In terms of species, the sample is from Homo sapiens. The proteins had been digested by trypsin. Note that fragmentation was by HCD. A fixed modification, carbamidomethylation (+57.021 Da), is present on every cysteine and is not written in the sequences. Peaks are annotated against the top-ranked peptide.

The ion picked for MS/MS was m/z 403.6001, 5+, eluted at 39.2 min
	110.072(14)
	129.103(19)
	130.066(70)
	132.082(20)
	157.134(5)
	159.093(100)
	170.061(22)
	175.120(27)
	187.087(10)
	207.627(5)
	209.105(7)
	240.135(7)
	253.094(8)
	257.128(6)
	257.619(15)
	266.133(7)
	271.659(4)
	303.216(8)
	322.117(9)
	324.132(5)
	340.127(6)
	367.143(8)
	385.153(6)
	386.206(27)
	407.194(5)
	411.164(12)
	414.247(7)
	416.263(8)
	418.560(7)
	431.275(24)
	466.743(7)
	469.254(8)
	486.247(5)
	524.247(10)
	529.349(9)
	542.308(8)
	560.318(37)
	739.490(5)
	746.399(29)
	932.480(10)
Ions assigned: 110.072 = H immonium; 159.093 = W immonium; 175.120 = y(1); 207.627 = y(3)-NH3++; 209.105 = HA internal; 240.135 = b(2)-NH3; 253.094 = DH internal; 271.659 = y(4)-H2O++; 303.216 = y(2); 322.117 = SDH-H2O internal; 324.132 = DHA internal; 340.127 = SDH internal; 386.206 = EQK internal; 411.164 = SDHA internal; 414.247 = y(3)-NH3; 418.560 = y(9)+++; 431.275 = y(3); 466.743 = y(6)++; 542.308 = y(4)-H2O; 560.318 = y(4); 746.399 = y(5); 932.480 = y(6)
Rank 1: KQDWSDHAIWWEQKR at M+1, 65%; else KQ(+0.98)DWSDHAIWWEQKR, 25%
A deamidated peptide is hard to tell from a heavier isotope of the unmodified one.
Protein match: Fermitin family homolog 3 (FERMT3, Q86UX7); Position in protein: 56-70